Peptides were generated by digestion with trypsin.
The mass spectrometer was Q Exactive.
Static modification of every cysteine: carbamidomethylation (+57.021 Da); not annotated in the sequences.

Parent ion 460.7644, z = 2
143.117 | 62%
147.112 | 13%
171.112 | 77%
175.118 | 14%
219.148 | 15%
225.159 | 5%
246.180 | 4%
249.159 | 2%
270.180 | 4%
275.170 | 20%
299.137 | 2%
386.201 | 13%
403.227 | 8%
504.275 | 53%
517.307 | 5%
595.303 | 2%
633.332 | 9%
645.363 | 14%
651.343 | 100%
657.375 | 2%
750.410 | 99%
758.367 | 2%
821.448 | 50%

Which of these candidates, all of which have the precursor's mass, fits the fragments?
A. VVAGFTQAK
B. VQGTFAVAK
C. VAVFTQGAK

Choice C, VAVFTQGAK. Matching b and y ions: 4 for A, 3 for B and 9 for C.

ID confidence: very high
Fragment assignments: 651.34 y6; 750.41 y7; 171.11 b2; 143.12 a2; 504.28 y5; 821.45 y8; 275.17 y3; 386.20 y4-17; 147.11 y1; 633.33 y6-18; 403.23 y4; 270.18 b3